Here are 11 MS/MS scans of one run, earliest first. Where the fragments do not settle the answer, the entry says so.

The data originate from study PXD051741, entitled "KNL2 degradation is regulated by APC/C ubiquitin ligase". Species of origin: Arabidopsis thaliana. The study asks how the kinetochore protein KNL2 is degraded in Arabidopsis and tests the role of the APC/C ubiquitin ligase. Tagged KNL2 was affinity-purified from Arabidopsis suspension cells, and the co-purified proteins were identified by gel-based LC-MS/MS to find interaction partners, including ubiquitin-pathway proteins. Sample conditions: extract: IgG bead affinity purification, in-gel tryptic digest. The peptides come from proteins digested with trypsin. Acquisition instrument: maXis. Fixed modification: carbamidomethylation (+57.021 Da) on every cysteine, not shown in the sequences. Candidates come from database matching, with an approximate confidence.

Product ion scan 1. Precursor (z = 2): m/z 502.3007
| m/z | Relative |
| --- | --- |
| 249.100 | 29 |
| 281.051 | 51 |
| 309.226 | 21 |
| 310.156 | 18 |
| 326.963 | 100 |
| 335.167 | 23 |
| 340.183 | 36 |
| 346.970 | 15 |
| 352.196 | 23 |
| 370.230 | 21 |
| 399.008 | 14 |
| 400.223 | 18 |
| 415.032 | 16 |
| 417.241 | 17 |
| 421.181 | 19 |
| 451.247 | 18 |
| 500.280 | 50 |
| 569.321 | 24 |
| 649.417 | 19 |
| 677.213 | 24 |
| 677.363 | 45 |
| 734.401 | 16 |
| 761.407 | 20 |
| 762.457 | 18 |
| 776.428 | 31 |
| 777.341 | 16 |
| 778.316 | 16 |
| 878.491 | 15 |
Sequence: none found

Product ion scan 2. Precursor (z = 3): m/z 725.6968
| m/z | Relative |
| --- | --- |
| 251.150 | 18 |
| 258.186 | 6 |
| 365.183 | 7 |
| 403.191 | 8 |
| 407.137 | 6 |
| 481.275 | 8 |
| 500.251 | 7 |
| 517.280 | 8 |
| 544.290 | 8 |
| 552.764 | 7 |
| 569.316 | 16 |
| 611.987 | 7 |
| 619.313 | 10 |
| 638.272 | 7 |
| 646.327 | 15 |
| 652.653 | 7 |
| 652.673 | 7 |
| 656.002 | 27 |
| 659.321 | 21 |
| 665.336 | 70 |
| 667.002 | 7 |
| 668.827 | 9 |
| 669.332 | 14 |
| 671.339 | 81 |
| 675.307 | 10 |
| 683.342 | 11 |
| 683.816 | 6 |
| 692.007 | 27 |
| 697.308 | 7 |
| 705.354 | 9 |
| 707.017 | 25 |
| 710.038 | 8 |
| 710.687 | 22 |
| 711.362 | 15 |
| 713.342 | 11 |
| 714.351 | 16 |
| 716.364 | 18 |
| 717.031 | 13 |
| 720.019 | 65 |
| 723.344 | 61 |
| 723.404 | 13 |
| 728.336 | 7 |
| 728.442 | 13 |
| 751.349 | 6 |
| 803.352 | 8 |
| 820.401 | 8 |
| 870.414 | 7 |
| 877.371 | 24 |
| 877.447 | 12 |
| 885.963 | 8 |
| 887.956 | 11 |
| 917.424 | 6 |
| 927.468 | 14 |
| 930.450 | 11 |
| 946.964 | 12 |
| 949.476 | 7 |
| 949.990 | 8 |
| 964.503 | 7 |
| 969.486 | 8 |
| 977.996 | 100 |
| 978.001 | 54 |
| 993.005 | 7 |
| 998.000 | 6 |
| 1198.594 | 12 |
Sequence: unidentified

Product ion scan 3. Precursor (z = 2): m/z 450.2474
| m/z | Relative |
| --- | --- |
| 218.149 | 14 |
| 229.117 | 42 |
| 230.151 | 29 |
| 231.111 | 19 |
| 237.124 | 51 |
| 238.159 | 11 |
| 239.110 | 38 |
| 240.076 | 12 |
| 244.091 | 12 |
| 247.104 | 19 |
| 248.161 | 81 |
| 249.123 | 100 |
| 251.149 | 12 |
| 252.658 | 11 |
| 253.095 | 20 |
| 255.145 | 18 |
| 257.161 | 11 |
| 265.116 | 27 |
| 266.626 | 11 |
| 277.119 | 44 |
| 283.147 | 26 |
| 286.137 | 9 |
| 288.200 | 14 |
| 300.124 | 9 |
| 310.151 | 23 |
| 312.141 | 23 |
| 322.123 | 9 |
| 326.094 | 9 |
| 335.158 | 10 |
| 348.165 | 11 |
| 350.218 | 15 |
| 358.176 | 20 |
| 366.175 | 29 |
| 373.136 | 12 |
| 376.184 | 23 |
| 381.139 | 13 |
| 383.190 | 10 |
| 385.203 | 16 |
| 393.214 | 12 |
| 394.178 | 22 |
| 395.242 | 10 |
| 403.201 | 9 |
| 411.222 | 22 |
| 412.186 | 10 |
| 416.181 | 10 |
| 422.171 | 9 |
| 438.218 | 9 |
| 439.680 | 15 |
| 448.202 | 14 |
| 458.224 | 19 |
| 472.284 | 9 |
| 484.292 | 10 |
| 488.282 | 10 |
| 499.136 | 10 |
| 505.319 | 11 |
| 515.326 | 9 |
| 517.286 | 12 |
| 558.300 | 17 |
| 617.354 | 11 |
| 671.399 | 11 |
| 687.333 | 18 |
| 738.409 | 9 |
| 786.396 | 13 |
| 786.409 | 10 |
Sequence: LVEFYTK
Chance of being right: 85%
Formula: C44H66N8O12
Calculated mass: 898.4800 Da
Error: +0.3 ppm
Matched intensity: 16%
Explained peaks: 230.151 is y2-H2O+; 248.161 is y2+; 393.214 is y3-H2O+; 411.222 is y3+; 558.300 is y4+; 687.333 is y5+; 786.409 is y6+

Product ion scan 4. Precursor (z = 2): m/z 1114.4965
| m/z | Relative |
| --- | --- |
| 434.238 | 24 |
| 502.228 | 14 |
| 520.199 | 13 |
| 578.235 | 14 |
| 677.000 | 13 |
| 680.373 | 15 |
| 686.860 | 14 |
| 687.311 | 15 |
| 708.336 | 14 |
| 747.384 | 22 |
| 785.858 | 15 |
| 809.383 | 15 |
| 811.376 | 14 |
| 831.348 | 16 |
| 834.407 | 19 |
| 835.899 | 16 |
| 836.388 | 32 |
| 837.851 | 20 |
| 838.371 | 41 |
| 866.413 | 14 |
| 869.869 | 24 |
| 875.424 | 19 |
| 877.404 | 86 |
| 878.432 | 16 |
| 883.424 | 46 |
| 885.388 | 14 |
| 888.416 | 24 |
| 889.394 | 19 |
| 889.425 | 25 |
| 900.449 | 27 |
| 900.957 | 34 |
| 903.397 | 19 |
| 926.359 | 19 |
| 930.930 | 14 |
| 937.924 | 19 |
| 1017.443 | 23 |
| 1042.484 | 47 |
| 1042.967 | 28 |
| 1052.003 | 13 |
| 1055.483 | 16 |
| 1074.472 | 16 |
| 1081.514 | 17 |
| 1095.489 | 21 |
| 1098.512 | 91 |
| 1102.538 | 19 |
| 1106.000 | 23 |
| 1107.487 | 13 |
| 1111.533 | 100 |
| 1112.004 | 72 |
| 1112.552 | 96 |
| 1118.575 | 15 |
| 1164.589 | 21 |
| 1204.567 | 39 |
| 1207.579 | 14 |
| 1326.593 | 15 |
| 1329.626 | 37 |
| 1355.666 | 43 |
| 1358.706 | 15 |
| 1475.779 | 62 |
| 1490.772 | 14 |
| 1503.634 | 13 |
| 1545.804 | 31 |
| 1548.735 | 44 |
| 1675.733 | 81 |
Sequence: none found

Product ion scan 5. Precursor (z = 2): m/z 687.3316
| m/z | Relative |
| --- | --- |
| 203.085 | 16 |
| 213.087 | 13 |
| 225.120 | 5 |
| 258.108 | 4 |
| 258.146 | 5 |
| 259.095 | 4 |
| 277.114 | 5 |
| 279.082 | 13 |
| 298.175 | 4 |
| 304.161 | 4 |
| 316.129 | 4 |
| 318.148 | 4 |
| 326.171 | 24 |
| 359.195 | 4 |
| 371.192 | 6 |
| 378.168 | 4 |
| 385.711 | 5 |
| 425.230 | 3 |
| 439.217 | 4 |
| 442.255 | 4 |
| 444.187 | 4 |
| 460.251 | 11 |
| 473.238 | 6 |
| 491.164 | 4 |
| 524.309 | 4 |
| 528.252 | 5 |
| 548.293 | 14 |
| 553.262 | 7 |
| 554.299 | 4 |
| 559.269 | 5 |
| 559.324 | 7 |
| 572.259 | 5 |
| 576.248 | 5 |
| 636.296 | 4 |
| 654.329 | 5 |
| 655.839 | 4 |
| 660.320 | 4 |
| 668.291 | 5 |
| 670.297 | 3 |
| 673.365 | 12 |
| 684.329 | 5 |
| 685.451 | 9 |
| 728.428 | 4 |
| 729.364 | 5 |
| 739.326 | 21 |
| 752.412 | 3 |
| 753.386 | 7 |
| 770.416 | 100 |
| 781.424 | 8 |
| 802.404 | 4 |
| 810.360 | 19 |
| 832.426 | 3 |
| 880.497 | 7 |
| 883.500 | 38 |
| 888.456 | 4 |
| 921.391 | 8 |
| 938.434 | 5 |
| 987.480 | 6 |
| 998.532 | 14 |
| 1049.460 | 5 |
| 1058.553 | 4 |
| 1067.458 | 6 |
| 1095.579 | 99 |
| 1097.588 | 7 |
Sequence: unassigned

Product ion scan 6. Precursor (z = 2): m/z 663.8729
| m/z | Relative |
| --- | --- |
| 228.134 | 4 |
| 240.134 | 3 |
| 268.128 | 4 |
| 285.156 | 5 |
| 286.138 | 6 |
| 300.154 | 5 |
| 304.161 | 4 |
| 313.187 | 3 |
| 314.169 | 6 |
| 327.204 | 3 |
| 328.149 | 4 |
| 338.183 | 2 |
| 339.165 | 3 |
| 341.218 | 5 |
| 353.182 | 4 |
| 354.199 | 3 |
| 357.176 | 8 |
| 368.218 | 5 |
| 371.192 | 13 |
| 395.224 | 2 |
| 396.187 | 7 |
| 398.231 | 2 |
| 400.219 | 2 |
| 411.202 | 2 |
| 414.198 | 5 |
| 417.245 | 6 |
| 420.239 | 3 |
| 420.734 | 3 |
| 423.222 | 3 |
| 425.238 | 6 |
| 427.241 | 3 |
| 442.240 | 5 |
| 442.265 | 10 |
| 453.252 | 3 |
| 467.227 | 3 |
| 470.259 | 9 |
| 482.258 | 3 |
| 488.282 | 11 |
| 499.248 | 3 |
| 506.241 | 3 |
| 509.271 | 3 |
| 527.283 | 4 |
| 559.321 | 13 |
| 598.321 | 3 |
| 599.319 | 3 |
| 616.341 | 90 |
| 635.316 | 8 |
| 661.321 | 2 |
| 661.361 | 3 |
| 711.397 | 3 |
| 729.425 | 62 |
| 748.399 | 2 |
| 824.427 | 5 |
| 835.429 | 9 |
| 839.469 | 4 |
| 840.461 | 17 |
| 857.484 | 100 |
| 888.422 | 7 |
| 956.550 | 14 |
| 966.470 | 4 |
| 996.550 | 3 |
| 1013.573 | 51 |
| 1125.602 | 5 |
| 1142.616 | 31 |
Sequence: not identified

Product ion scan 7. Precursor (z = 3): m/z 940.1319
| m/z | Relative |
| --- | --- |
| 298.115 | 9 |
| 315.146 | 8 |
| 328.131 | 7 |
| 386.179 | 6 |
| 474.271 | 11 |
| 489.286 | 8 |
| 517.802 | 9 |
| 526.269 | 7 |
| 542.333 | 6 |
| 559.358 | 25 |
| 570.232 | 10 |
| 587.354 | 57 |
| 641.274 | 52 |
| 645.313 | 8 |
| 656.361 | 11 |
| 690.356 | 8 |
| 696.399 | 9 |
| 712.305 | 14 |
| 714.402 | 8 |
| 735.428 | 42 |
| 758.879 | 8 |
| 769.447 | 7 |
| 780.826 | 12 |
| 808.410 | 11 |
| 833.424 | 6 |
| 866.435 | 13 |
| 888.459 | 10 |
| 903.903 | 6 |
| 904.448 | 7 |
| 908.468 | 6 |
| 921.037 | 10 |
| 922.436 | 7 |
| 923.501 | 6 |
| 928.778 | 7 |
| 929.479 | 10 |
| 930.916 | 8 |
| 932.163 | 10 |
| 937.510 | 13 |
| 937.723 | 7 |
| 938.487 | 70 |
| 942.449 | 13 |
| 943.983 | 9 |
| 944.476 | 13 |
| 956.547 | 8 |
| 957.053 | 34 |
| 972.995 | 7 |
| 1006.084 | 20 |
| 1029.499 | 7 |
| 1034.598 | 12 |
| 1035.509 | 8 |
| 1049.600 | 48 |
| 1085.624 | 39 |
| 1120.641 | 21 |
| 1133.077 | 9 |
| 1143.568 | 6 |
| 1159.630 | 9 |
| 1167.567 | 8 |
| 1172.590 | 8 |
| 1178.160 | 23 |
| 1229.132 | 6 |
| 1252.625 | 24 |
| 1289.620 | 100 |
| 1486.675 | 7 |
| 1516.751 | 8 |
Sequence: no reliable match

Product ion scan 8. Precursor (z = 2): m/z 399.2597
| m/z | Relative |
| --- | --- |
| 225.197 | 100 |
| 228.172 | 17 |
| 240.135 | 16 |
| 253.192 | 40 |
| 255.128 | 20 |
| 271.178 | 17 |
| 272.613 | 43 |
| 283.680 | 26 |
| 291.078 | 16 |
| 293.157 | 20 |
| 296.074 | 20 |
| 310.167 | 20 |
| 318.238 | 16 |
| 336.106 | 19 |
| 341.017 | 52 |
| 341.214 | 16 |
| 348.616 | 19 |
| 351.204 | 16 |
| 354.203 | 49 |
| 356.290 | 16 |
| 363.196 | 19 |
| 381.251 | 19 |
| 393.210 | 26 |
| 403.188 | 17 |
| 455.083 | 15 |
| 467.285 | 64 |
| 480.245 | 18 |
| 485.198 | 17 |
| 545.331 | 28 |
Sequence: no confident match

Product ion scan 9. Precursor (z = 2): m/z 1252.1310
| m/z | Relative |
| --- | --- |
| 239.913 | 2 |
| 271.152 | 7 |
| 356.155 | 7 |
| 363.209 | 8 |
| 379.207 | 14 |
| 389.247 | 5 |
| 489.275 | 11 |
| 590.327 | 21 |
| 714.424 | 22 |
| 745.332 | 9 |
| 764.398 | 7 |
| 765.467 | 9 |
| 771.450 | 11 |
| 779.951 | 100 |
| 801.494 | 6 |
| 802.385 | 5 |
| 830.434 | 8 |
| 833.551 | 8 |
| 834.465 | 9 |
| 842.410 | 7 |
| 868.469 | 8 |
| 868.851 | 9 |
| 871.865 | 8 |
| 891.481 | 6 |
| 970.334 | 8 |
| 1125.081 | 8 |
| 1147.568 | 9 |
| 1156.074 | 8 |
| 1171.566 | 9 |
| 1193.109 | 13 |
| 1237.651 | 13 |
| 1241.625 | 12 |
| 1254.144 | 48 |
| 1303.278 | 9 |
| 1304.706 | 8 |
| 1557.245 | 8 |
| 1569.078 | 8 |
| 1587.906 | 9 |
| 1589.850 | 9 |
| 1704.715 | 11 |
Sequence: none found

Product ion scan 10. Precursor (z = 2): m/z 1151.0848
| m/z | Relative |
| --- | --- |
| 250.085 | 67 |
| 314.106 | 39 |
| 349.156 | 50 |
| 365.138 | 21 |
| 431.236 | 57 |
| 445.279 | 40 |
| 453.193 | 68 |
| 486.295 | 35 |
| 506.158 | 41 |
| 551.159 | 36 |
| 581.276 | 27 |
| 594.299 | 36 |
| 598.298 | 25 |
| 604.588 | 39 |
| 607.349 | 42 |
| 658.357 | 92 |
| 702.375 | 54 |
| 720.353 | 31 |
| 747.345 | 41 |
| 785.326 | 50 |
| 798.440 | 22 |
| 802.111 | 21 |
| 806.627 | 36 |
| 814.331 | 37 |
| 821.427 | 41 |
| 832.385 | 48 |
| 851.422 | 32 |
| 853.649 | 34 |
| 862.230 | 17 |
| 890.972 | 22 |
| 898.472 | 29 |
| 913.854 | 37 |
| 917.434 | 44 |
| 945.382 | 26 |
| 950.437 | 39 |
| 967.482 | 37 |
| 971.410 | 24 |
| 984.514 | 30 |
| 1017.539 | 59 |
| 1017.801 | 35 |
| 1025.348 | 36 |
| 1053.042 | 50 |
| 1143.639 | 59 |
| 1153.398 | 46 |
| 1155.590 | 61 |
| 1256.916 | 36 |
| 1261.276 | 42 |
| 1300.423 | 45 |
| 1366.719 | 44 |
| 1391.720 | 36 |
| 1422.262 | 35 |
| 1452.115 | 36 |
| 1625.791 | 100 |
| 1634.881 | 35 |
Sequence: no reliable match

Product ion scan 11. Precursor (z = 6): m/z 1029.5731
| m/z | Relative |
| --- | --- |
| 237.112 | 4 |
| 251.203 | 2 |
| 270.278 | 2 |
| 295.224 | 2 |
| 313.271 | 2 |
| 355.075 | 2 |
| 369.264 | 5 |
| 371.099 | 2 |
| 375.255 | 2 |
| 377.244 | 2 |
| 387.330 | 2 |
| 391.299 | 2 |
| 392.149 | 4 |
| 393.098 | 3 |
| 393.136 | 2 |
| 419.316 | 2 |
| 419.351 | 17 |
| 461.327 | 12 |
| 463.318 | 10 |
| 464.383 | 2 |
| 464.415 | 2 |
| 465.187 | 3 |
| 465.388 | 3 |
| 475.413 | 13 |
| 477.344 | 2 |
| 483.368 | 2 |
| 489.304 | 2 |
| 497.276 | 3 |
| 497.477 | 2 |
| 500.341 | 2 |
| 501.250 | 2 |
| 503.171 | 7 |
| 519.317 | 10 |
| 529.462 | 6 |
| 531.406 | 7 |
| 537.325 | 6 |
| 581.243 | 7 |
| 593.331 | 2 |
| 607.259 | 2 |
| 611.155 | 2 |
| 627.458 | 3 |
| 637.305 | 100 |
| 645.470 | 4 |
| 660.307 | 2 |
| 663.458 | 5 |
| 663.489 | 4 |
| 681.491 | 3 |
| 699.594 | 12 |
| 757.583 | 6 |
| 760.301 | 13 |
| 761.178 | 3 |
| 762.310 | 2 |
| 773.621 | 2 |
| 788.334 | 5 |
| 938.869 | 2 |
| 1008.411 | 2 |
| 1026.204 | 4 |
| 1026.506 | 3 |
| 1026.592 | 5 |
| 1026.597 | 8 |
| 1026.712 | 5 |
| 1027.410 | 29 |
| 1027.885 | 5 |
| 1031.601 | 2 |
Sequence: none found